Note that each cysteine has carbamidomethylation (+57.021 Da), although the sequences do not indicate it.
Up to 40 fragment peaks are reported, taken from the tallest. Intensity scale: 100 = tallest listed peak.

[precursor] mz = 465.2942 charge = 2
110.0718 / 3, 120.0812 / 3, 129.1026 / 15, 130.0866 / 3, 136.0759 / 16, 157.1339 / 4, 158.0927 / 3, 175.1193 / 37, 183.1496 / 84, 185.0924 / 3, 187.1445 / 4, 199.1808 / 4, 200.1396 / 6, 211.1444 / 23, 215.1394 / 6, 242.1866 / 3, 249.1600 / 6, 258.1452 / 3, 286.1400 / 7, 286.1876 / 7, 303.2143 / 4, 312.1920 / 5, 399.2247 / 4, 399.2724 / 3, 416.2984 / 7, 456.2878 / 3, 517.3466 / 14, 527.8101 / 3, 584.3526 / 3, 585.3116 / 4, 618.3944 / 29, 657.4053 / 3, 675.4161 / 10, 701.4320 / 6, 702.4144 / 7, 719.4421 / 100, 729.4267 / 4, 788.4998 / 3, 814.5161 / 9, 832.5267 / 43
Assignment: PLTTTLKR (confidence 0.98)
PTMs: none
Calculated mass: 928.5706 Da
Precursor mass error: +3.5 ppm
Share of listed intensity explained: 79%
Cleavages seen: 7 of 7
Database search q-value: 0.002
Neutral mass: 928.574 Da
Termini: one end was not made by the enzyme
Identified fragments: 158.0927 (y1-NH3), 175.1193 (y1), 183.1496 (a2), 187.1445 (internal LT-CO), 211.1444 (b2), 215.1394 (internal LT), 242.1866 (internal LK), 286.1876 (y2-NH3), 303.2143 (y2), 312.1920 (b3), 399.2724 (y3-NH3), 416.2984 (y3), 456.2878 (parent-H2O++), 517.3466 (y4), 618.3944 (y5), 701.4320 (y6-H2O), 702.4144 (y6-NH3), 719.4421 (y6), 814.5161 (y7-H2O), 832.5267 (y7)

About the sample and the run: The biological material was derived from Mus musculus. Sample details: strain: C57BL/6J; material: isolated lung alveolar type 2 cells; genotype: Sftpc I73T knock-in with Emc3 deletion in AT2 cells (I73T/CreERT;Emc3 flox/flox). Proteolysis: trypsin. Spectra from Q Exactive HF, fragmentation method HCD.